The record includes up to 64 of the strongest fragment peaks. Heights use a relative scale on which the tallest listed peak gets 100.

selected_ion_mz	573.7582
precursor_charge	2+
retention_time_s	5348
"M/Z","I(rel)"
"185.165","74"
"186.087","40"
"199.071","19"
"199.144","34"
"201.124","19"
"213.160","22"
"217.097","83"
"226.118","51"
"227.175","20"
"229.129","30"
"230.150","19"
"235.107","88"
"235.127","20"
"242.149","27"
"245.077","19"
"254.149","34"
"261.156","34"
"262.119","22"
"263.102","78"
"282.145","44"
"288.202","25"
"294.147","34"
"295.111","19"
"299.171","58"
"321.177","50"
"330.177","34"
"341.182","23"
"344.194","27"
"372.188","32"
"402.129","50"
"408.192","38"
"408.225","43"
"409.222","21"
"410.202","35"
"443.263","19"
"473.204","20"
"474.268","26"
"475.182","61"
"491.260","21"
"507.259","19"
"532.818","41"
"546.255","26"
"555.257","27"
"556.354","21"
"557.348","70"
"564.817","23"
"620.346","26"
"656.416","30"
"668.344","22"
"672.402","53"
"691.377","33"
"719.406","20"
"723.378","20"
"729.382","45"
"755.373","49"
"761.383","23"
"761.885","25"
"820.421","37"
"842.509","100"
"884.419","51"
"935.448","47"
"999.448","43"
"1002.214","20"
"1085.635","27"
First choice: FDESLM[Oxidation]FNK
Posterior probability: 99%
Formula: C51H75N11O17S
Calculated monoisotopic mass: 1145.5063 Da
Precursor error: -3.9 ppm
Explained intensity: 25%
Bond coverage: 7 of 8
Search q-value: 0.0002
Species: Chlorobaculum tepidum
Observed mass: 1145.502 Da
Order not shown by the fragments: N8-K9
Peaks accounted for:
- 261.156: y_2
- 408.225: y_3
- 555.257: y_4
- 668.344: y_5
- 755.373: y_6
- 884.419: y_7
- 999.448: y_8
- 263.102: b_2
- 491.260: y_4-CH4SO
- 691.377: y_6-CH4SO
- 820.421: y_7-CH4SO
- 935.448: y_8-CH4SO
- 235.107: a_2
Likely interfering peptide: QGLQVLVNM[Oxidation]K, charge 2, m/z 573.32; its peaks: b_2 186.087, y_2 294.147, b_3 299.171, y_3 408.192, y_4 507.259, y_5 620.346

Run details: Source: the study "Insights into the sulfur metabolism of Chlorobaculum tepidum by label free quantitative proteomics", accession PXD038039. Biological source: Chlorobaculum tepidum TLS. Conditions of this sample: material: whole cell lysate; time: 40 hours post incubation. Cleaved with trypsin. Fragmentation: HCD.